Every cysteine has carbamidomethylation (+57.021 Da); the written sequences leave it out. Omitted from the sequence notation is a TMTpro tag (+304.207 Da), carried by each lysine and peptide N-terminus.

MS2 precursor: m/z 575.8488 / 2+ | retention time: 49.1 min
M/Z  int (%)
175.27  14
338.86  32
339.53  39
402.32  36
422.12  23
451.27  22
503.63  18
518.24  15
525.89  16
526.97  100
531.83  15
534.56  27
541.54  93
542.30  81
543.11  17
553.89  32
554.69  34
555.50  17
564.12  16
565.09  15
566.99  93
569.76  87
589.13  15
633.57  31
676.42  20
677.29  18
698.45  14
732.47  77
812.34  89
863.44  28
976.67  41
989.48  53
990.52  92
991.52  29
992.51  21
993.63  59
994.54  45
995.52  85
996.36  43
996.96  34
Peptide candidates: {"GTAVVPFR": "90%"}
Matched intensity: 18% | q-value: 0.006 | From protein: Zinc finger protein 217 (ZNF217, O75362) | Protein positions: 42-49 | Residues the ladder does not order: G1-A3, P6-F7
Fragment annotation:
- y1, 175.27
- y4, 518.24
- b3, 534.56
- prec-18^2+, 566.99
- b4, 633.57
- b5, 732.47
- b7, 976.67

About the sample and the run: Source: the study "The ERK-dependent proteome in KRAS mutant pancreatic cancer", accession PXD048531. Source organism: Homo sapiens. Conditions of this sample: material: cultured cells; health: pancreatic ductal adenocarcinoma (KRAS mutant); extract: total peptides (global proteome); multiplexed conditions: SCH772984 1 uM vs vehicle (DMSO), 1 h and 24 h; fraction: 8. Protein digestion was performed with trypsin. Instrument: Orbitrap Fusion Lumos (fragmentation by CID). Fragments were measured at unit resolution, so match them within 0.5 m/z.